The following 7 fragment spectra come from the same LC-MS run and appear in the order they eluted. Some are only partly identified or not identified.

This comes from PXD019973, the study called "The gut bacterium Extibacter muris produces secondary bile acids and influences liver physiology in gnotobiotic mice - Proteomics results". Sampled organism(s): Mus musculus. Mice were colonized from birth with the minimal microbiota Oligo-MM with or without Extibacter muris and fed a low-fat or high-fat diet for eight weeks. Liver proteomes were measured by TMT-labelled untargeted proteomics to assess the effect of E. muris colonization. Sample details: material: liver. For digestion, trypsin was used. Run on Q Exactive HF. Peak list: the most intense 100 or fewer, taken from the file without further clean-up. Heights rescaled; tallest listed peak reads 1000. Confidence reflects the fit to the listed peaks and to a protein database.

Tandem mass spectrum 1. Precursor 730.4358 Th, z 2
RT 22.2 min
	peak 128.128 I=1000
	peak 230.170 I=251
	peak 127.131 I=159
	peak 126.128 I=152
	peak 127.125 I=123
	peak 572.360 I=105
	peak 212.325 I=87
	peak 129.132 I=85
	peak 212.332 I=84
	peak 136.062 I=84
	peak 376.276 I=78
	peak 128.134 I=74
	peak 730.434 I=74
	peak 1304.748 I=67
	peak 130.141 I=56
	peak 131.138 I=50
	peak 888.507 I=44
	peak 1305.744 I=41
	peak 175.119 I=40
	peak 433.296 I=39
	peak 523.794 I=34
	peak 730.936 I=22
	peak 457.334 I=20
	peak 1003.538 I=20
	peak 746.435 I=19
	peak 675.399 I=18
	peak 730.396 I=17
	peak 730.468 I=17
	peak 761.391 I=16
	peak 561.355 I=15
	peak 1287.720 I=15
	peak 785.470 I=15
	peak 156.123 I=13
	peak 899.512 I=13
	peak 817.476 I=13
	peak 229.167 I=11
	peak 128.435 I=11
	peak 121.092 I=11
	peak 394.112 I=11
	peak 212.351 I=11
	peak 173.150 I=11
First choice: (+229.16)-KVDAAANQGK(+229.16)
Posterior probability: 50%
Runners-up: K(+229.16)VDAAANQGK(+229.16), probability 45%
Too few site-determining ions to place the modification firmly.
Fragment ions (top candidate): 126.128 = tag reporter; 127.125 = tag reporter; 127.131 = tag reporter; 128.128 = tag reporter; 128.134 = tag reporter; 129.132 = tag reporter; 130.141 = tag reporter; 131.138 = tag reporter; 230.170 = intact tag; 376.276 = y_1; 433.296 = y_2; 457.334 = b_2; 561.355 = y_3; 572.360 = b_3; 675.399 = y_4; 730.434 = prec^2; 730.936 = prec^2 M+1; 746.435 = y_5; 785.470 = b_6; 817.476 = y_6; 888.507 = y_7; 899.512 = b_7; 1003.538 = y_8

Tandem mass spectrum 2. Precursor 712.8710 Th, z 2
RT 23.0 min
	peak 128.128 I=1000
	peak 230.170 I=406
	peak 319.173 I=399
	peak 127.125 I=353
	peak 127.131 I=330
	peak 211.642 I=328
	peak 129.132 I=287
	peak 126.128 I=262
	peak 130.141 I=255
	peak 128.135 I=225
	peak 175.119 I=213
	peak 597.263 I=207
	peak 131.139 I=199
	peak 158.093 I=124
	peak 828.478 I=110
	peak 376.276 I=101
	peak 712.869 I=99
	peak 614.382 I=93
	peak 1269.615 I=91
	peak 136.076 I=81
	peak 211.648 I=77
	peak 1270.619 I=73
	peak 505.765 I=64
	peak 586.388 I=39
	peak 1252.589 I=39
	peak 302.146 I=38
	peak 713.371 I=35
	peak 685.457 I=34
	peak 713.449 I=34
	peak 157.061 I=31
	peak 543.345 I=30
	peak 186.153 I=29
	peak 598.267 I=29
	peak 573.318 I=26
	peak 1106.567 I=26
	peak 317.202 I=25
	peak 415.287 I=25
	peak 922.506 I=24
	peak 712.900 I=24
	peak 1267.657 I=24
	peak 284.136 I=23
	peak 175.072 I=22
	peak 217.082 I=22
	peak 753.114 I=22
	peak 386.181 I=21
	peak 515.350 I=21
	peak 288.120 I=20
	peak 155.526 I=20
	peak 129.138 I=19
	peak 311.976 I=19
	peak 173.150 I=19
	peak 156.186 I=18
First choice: (+229.16)-KGQAVDYDGSR
Posterior probability: 70%
Runners-up: K(+229.16)GQAVDYDGSR, probability 5%
Too few site-determining ions to place the modification firmly.
Fragment ions (top candidate): 126.128 = tag reporter; 127.125 = tag reporter; 127.131 = tag reporter; 128.128 = tag reporter; 128.135 = tag reporter; 129.132 = tag reporter; 129.138 = tag reporter; 130.141 = tag reporter; 131.139 = tag reporter; 136.076 = Imm-Y; 158.093 = y_1-17; 175.119 = y_1; 230.170 = intact tag; 302.146 = y_3-17; 319.173 = y_3; 415.287 = b_2; 515.350 = a_3; 543.345 = b_3; 586.388 = a_4; 597.263 = y_5; 598.267 = y_5 M+1; 614.382 = b_4; 712.869 = prec^2; 713.371 = prec^2 M+1; 828.478 = b_6; 1106.567 = b_8

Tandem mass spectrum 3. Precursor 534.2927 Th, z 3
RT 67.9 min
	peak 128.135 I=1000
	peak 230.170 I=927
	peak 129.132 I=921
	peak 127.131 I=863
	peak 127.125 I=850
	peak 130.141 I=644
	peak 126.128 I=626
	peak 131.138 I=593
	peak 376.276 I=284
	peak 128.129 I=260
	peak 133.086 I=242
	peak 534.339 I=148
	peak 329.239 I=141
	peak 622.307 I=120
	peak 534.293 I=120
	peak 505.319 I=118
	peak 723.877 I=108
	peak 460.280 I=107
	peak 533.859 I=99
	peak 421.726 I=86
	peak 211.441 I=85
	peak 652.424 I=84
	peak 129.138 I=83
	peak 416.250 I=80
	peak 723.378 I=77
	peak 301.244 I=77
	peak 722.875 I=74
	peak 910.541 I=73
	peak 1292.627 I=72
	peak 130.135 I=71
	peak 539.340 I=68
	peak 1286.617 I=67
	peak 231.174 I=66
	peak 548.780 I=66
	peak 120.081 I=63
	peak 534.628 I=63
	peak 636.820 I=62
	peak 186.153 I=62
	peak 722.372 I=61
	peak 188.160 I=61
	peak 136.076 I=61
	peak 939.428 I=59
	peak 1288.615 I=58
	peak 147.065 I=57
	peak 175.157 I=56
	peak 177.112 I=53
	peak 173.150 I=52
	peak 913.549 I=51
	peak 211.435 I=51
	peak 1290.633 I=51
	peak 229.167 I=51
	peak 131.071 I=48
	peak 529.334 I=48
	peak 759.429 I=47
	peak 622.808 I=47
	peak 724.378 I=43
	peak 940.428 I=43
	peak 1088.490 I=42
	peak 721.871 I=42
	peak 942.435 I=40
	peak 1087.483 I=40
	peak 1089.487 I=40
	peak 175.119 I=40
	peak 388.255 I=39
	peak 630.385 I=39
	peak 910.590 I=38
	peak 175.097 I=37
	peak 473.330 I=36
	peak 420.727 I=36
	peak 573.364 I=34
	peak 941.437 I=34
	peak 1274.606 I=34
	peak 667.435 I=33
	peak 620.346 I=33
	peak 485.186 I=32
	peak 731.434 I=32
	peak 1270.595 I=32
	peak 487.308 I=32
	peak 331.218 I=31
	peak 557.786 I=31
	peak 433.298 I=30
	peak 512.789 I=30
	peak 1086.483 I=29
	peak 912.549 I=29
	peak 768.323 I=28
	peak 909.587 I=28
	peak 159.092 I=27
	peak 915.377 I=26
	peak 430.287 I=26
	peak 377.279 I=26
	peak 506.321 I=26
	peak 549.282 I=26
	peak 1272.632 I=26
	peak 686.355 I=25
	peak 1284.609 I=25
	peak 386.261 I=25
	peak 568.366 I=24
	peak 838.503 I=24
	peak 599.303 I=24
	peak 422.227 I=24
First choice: (+229.16)-VMIGESIDEK(+229.16), carrying a sodium ion in place of a proton (+21.982 Da) at an undetermined site
Posterior probability: 90%
Fragment ions: 126.128 = tag reporter; 127.125 = tag reporter; 127.131 = tag reporter; 128.129 = tag reporter; 128.135 = tag reporter; 129.132 = tag reporter; 129.138 = tag reporter; 130.135 = tag reporter; 130.141 = tag reporter; 131.138 = tag reporter; 230.170 = intact tag; 231.174 = intact tag M+1; 301.244 = a_1; 329.239 = b_1; 376.276 = y_1; 377.279 = y_1 M+1; 460.280 = b_2; 487.308 = y_2-18; 505.319 = y_2; 506.321 = y_2 M+1; 534.293 = prec^3; 534.628 = prec^3 M+1; 573.364 = b_3; 620.346 = y_3; 630.385 = b_4; 636.820 = y_9^2; 1272.632 = y_9

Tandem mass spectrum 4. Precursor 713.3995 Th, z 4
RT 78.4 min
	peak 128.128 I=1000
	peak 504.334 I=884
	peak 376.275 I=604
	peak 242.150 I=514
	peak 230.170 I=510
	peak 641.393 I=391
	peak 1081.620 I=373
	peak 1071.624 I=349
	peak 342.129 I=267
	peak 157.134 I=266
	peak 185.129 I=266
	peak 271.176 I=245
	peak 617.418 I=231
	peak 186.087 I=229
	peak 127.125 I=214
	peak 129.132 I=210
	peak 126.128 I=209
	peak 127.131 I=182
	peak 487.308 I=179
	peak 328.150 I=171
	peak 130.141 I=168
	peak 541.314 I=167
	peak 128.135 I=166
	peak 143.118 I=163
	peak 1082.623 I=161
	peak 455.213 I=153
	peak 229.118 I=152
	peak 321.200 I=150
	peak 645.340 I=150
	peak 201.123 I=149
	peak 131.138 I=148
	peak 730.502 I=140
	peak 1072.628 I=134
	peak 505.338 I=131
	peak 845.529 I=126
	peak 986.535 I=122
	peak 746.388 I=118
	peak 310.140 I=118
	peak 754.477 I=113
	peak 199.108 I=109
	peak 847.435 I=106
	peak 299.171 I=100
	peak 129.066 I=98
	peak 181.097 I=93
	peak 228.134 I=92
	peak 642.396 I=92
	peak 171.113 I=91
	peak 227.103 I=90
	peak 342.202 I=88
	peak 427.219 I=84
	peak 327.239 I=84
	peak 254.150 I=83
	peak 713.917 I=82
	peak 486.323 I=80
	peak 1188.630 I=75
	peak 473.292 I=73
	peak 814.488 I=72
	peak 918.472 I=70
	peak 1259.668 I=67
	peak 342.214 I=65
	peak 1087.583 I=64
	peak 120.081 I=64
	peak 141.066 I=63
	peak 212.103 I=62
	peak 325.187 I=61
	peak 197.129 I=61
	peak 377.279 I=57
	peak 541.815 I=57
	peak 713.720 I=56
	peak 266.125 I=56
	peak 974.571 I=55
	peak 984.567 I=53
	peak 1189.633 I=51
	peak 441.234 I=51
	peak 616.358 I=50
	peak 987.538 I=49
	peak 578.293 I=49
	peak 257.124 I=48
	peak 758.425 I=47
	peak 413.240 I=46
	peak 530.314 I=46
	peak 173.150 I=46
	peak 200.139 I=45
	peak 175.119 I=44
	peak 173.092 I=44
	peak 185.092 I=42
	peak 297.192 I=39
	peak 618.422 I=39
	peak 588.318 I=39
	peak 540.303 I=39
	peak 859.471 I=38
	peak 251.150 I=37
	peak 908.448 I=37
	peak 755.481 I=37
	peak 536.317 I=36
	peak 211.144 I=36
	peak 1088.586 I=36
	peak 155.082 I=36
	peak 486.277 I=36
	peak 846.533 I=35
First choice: AGGLATTGDK(+229.16)DILDIVPTEIHQK(+229.16)
Posterior probability: 90%
Fragment ions: 126.128 = tag reporter; 127.125 = tag reporter; 127.131 = tag reporter; 128.128 = tag reporter; 128.135 = tag reporter; 129.132 = tag reporter; 130.141 = tag reporter; 131.138 = tag reporter; 186.087 = b_3; 228.134 = internal-GGL; 230.170 = intact tag; 242.150 = internal-GLA; 271.176 = a_4; 299.171 = b_4; 310.140 = internal-PTE-18; 321.200 = y_3^2; 328.150 = internal-PTE; 342.202 = internal-DIL; 376.275 = y_1; 377.279 = y_1 M+1; 427.219 = internal-VPTE; 441.234 = internal-PTEI; 486.323 = y_2-18; 487.308 = y_2-17; 504.334 = y_2; 505.338 = y_2 M+1; 530.314 = internal-GDK(+229.16); 541.314 = y_7^2; 541.815 = y_7^2 M+1; 578.293 = internal-PTEIH; 588.318 = internal-DK(+229.16)D; 641.393 = y_3; 642.396 = y_3 M+1; 645.340 = internal-GDK(+229.16)D; 754.477 = y_4; 755.481 = y_4 M+1; 984.567 = y_6; 1081.620 = y_7; 1082.623 = y_7 M+1

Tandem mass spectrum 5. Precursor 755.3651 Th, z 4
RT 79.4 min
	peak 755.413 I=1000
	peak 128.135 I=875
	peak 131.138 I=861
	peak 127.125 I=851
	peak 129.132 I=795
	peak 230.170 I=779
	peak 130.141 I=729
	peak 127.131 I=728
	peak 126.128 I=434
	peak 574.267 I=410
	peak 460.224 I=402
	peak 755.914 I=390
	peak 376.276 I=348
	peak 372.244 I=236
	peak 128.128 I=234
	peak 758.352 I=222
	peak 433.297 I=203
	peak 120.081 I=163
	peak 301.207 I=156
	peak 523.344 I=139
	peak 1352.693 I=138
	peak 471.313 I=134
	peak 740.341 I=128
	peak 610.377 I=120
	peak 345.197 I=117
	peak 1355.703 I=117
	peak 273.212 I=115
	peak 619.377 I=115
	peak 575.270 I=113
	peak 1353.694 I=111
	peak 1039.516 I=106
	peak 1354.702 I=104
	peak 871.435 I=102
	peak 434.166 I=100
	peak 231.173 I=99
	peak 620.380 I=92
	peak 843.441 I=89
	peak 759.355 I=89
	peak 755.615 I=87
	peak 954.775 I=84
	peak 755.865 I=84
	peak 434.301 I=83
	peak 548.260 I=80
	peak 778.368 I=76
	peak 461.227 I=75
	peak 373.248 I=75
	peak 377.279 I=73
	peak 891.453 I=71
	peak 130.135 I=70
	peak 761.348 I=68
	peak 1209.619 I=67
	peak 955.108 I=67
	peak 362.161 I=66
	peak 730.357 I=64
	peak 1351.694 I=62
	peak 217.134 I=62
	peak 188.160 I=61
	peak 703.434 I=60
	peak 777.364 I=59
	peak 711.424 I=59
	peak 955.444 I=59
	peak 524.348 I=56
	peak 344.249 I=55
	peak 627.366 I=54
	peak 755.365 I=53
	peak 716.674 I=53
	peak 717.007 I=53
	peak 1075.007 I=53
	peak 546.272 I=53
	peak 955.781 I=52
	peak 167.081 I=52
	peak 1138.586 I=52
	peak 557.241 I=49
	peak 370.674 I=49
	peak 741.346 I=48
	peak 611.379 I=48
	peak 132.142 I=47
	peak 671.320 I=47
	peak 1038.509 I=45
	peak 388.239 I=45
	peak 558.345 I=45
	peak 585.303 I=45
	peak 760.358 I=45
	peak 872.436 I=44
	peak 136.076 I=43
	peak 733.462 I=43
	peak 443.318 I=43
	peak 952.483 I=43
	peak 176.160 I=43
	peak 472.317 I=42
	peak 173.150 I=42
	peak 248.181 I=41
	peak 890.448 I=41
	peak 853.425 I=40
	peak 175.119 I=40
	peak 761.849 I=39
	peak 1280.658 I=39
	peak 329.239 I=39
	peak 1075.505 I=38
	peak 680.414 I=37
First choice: (+229.16)-DDNPSLPPFERPEAEAMC(+57.02)TSFK(+229.16) and a sodium ion in place of a proton (+21.982 Da), position not fixed by the fragments
Posterior probability: 90%
Fragment ions: 120.081 = Imm-F; 126.128 = tag reporter; 127.125 = tag reporter; 127.131 = tag reporter; 128.128 = tag reporter; 128.135 = tag reporter; 129.132 = tag reporter; 130.135 = tag reporter; 130.141 = tag reporter; 131.138 = tag reporter; 132.142 = tag reporter M+1; 230.170 = intact tag; 231.173 = intact tag M+1; 345.197 = b_1; 376.276 = y_1; 377.279 = y_1 M+1; 460.224 = b_2; 461.227 = b_2 M+1; 523.344 = y_2; 524.348 = y_2 M+1; 546.272 = a_3; 557.241 = b_3-17; 574.267 = b_3; 575.270 = b_3 M+1; 610.377 = y_3; 611.379 = y_3 M+1; 671.320 = b_4; 711.424 = y_4; 716.674 = y_16^3; 717.007 = y_16^3 M+1; 730.357 = a_5; 740.341 = b_5-18; 741.346 = b_5-18 M+1; 755.365 = prec^4; 755.615 = prec^4 M+1; 755.865 = prec^4 M+2; 758.352 = b_5; 759.355 = b_5 M+1; 760.358 = b_5 M+2; 761.348 = y_11^2; 761.849 = y_11^2 M+1; 843.441 = a_6; 853.425 = b_6-18; 871.435 = b_6; 872.436 = b_6 M+1

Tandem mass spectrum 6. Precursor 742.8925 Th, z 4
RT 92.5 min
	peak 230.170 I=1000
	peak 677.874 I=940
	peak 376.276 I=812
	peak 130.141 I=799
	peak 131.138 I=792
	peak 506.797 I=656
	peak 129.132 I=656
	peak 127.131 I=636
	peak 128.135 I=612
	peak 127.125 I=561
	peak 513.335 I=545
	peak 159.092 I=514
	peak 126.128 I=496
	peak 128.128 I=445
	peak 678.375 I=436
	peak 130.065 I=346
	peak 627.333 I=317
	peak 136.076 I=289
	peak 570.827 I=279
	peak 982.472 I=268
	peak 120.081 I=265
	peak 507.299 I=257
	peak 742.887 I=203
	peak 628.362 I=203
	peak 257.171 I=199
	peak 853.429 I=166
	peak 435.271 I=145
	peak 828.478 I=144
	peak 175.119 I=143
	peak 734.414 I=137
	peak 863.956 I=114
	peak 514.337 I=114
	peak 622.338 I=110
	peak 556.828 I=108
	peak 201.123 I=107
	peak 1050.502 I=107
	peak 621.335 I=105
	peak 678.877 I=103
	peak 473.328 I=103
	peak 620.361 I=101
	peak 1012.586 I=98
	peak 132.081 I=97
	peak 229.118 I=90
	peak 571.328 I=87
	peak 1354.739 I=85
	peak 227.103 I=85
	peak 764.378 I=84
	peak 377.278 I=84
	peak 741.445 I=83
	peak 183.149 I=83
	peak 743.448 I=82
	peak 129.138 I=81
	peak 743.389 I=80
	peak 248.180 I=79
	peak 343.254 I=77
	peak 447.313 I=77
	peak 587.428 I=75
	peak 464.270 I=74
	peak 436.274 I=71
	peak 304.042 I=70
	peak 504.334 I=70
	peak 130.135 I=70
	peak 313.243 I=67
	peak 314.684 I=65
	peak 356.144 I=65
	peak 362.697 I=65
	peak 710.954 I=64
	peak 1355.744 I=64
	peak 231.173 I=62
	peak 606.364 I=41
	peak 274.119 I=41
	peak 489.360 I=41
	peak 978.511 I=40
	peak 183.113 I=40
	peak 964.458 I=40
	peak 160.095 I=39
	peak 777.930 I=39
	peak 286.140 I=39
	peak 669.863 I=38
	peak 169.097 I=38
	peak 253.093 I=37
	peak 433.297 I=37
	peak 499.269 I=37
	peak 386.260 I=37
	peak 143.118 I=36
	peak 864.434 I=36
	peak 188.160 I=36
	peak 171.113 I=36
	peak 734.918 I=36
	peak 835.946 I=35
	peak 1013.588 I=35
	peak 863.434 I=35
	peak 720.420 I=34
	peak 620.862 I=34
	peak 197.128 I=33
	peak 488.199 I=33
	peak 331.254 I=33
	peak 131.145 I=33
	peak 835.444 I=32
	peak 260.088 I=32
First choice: (+229.16)-K(+229.16)YFDQVDISN(+0.98)GLDWSLDHK(+229.16)
Posterior probability: 90%
Fragment ions: 120.081 = Imm-F; 126.128 = tag reporter; 127.125 = tag reporter; 127.131 = tag reporter; 128.128 = tag reporter; 128.135 = tag reporter; 129.132 = tag reporter; 129.138 = tag reporter; 130.135 = tag reporter; 130.141 = tag reporter; 131.138 = tag reporter; 131.145 = tag reporter; 136.076 = Imm-Y; 143.118 = internal-GL-28; 159.092 = Imm-W; 160.095 = Imm-W M+1; 171.113 = internal-GL; 183.113 = internal-IS-18; 201.123 = internal-IS; 229.118 = internal-DI; 230.170 = intact tag; 231.173 = intact tag M+1; 253.093 = internal-DH; 257.171 = y_2^2; 260.088 = internal-SN(+0.98)G; 274.119 = internal-WS; 286.140 = internal-N(+0.98)GL; 314.684 = y_3^2; 376.276 = y_1; 377.278 = y_1 M+1; 499.269 = y_6-17^2; 506.797 = b_4^2; 507.299 = b_4^2 M+1; 513.335 = y_2; 514.337 = y_2 M+1; 570.827 = b_5^2; 571.328 = b_5^2 M+1; 587.428 = b_1; 620.361 = b_6^2; 620.862 = b_6^2 M+1; 628.362 = y_3; 677.874 = b_7^2; 678.375 = b_7^2 M+1; 678.877 = b_7^2 M+2; 734.414 = b_8^2; 734.918 = b_8^2 M+1; 777.930 = b_9^2; 828.478 = y_5; 835.444 = b_10^2; 835.946 = b_10^2 M+1; 863.956 = b_11^2; 1012.586 = b_4; 1013.588 = b_4 M+1; 1354.739 = b_7; 1355.744 = b_7 M+1

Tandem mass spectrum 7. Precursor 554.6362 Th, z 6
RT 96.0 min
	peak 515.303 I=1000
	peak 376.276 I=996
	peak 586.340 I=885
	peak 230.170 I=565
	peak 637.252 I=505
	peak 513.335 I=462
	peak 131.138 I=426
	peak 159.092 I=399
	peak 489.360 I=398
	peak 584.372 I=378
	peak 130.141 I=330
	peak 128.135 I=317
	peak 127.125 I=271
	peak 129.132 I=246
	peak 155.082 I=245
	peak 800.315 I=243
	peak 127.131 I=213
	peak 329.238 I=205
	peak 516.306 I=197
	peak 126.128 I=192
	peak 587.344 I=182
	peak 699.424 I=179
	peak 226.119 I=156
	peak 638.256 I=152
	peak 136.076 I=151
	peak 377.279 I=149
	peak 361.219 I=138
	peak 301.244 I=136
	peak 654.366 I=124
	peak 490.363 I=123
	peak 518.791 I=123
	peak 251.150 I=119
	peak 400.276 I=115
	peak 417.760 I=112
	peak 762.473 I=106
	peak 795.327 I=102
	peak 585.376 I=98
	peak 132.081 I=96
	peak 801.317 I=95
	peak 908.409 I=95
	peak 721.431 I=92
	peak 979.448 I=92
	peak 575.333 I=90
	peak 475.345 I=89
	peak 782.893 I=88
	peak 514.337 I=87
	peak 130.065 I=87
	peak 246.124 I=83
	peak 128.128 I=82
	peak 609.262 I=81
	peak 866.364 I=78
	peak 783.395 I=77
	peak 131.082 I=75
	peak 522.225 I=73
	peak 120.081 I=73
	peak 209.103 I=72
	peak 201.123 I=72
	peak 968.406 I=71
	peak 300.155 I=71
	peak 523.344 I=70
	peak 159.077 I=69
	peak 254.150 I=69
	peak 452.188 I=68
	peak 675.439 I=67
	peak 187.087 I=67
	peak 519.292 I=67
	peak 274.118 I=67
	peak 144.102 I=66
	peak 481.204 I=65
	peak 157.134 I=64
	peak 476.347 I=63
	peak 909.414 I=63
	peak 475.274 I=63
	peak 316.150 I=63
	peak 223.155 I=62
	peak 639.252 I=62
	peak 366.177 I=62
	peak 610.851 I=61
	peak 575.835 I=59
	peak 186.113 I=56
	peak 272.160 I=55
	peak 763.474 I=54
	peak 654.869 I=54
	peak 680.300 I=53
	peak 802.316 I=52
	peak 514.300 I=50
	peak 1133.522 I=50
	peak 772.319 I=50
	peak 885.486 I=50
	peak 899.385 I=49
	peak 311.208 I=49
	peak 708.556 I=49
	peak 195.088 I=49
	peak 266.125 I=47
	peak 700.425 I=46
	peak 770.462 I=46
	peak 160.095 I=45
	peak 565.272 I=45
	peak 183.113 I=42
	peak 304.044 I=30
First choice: (+229.16)-VADALAN(+0.98)AAGHLDDLPGALSALSDLHAHK(+229.16)
Posterior probability: 99%
Fragment ions: 126.128 = tag reporter; 127.125 = tag reporter; 127.131 = tag reporter; 128.128 = tag reporter; 128.135 = tag reporter; 129.132 = tag reporter; 130.141 = tag reporter; 131.082 = internal-SA-28; 131.138 = tag reporter; 155.082 = internal-PG; 159.077 = internal-SA; 183.113 = internal-LS-18; 195.088 = internal-GH; 201.123 = internal-LS; 209.103 = internal-HA; 223.155 = internal-HL-28; 226.119 = internal-PGA; 230.170 = intact tag; 251.150 = internal-HL; 254.150 = internal-ALS-18; 266.125 = internal-AGH; 272.160 = internal-ALS; 300.155 = internal-DAL; 301.244 = a_1; 316.150 = internal-LSD; 329.238 = b_1; 361.219 = y_4^2; 366.177 = internal-HLD; 376.276 = y_1; 377.279 = y_1 M+1; 400.276 = b_2; 417.760 = y_5^2; 475.274 = y_6^2; 481.204 = internal-HLDD; 513.335 = y_2; 514.337 = y_2 M+1; 515.303 = b_3; 516.306 = b_3 M+1; 518.791 = y_7^2; 519.292 = y_7^2 M+1; 575.333 = y_8^2; 575.835 = y_8^2 M+1; 584.372 = y_3; 585.376 = y_3 M+1; 586.340 = b_4; 587.344 = b_4 M+1; 610.851 = y_9^2; 654.366 = y_10^2; 654.869 = y_10^2 M+1; 699.424 = b_5; 700.425 = b_5 M+1; 721.431 = y_4; 770.462 = b_6; 782.893 = b_14^2; 783.395 = b_14^2 M+1; 885.486 = b_7